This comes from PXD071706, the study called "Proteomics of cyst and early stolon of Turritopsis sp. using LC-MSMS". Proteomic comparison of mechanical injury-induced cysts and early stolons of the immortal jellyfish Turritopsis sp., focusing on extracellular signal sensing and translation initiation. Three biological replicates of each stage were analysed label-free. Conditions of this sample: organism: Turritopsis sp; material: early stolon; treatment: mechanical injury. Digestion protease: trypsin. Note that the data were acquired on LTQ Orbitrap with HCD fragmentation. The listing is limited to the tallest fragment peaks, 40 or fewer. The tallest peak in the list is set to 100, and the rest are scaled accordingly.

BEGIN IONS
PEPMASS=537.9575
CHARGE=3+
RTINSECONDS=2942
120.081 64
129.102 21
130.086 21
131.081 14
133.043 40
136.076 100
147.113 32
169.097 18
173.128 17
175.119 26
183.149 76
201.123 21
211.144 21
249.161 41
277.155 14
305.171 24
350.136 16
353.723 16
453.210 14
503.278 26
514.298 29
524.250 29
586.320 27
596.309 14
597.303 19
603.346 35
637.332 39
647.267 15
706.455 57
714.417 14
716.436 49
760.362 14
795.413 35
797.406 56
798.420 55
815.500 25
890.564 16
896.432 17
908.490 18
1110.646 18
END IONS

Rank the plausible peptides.
SLHDALC(cam)VLQQTVK, probability 0.99

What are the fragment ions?
147.113 y1
603.346 y5
716.436 y6
815.500 y7
201.123 b2
453.210 b4
524.250 b5
637.332 b6
896.432 b8
129.102 y1-H2O
130.086 y1-NH3
586.320 y5-NH3
173.128 a2
133.043 imm(C(cam))

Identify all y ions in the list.
y1, y5, y6 and y7.

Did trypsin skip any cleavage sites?
Missed cleavages: none.

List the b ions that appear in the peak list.
b2, b4, b5, b6 and b8.

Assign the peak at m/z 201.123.
m/z 201.123, ion b2, the first 2 residues (SL), charge 1+.